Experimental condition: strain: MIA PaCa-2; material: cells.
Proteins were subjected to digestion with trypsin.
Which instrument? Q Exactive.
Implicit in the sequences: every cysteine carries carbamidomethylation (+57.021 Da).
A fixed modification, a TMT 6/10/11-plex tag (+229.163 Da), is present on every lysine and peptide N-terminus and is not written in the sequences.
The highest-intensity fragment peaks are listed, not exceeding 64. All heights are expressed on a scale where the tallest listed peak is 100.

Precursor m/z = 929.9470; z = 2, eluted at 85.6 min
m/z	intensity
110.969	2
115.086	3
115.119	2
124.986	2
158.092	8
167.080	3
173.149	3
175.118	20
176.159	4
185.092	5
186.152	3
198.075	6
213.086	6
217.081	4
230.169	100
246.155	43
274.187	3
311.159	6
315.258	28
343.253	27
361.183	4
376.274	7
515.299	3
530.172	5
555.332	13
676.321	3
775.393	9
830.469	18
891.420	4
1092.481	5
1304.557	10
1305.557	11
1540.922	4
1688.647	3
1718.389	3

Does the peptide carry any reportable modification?
No, none to report.

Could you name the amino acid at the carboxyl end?
Arginine (R).

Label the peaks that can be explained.
- 230.169: intact tag
- 246.155: y2
- 315.258: a1
- 343.253: b1
- 175.118: y1
- 555.332: b3
- 1305.557: y12 13C
- 1304.557: y12
- 775.393: y7
- 158.092: y1-17
- 213.086: int(PD)
- 185.092: int(PD-28)
- 530.172: int(PDSDD)
- 1092.481: y10
- 217.081: int(SE)
- 361.183: y3
- 676.321: y6

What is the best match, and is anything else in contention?
IPDPDSDDVSEVDAR (firm)

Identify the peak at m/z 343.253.
Peak m/z 343.253 -> b1: the first residue (I), charge 1+.

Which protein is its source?
SWI/SNF-related matrix-associated actin-dependent regulator of chromatin subfamily A member 4 (SMARCA4, P51532), residues 690 to 704.

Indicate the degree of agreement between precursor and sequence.
Taking 929.9470 as the calculated m/z, the error equals 0.0 ppm.